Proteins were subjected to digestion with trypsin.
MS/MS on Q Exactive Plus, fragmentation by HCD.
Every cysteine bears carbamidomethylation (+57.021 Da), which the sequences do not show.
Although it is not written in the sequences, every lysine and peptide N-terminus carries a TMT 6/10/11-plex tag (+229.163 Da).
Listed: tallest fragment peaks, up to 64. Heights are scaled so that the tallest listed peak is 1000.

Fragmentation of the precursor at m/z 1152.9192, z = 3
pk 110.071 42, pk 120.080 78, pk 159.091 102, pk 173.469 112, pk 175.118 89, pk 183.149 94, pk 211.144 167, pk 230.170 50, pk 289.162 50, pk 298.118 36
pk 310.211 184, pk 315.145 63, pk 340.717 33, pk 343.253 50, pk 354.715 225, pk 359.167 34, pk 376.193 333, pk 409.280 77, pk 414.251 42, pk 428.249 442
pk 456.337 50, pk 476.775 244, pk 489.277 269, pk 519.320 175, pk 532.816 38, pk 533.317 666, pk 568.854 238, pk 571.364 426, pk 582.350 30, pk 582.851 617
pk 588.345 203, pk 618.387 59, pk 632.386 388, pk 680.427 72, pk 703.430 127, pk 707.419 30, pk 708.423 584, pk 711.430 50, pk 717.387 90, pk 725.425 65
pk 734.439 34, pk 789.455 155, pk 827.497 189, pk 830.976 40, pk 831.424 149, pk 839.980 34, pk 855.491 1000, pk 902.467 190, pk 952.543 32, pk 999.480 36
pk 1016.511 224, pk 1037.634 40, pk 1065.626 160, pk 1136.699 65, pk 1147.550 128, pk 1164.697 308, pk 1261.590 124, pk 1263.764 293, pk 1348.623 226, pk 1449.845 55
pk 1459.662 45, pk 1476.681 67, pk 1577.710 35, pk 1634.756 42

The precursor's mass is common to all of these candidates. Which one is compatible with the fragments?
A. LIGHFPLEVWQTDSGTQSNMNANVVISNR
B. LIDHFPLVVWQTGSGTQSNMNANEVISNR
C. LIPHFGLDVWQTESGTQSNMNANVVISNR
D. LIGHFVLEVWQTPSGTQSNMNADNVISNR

Option B. For the b and y ions, the match counts are 7 for A, 33 for B, 7 for C and 7 for D.

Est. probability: 0.99
Peak labels: 110.071 is imm H; 120.080 is imm F; 159.091 is imm W; 175.118 is y_1; 183.149 is int(PL-CO); 211.144 is int(PL); 230.170 is cleaved tag; 289.162 is y_2; 310.211 is int(PLV); 315.145 is int(WQ); 343.253 is b_1; 354.715 is b_4²⁺; 359.167 is y_3-NH3; 376.193 is y_3; 409.280 is int(PLVV); 428.249 is b_5²⁺; 456.337 is b_2; 476.775 is b_6²⁺; 489.277 is y_4; 533.317 is b_7²⁺; 571.364 is b_3; 582.851 is b_8²⁺; 588.345 is y_5; 632.386 is b_9²⁺; 680.427 is a_4; 708.423 is b_4; 717.387 is y_6; 725.425 is b_10²⁺; 789.455 is b_11²⁺; 827.497 is a_5; 830.976 is b_12-H2O²⁺; 831.424 is y_7; 839.980 is b_12²⁺; 855.491 is b_5; 902.467 is y_8; 952.543 is b_6; 999.480 is y_9-NH3; 1016.511 is y_9; 1037.634 is a_7; 1065.626 is b_7; 1136.699 is a_8; 1147.550 is y_10; 1164.697 is b_8; 1261.590 is y_11; 1263.764 is b_9; 1348.623 is y_12; 1449.845 is b_10; 1459.662 is y_13-NH3; 1476.681 is y_13; 1634.756 is y_15